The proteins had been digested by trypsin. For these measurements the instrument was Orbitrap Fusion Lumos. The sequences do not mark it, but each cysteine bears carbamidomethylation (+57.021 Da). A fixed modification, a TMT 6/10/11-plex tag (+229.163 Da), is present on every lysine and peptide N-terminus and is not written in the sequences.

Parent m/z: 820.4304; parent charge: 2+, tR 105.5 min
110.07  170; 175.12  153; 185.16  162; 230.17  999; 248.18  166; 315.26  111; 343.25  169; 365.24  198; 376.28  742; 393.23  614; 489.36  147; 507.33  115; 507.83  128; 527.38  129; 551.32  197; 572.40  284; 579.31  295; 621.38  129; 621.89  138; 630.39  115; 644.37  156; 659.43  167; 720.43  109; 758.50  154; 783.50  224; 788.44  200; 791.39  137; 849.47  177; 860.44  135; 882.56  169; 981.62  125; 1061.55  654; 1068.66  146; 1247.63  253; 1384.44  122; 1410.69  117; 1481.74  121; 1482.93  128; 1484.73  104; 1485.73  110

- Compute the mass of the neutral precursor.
  1638.846 Da, the result of (m/z minus 1.00728) times 2.

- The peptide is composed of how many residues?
  Residues: 9.

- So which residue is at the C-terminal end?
  The residue is lysine (K).

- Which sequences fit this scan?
  * YWPDECALK - 0.99

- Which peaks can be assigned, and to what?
  230.17	intact tag
365.24	a(1)
376.28	y(1)
393.23	b(1)
489.36	y(2)
551.32	a(2)
579.31	b(2)
720.43	y(4)
791.39	b(4)
849.47	y(5)
1061.55	y(7)
1247.63	y(8)

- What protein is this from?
  Tyrosine-protein phosphatase non-receptor type (PTPN11, A0ABI7YC72), residues 370 to 378.

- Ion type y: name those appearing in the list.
  y1, y2, y4, y5, y7 and y8.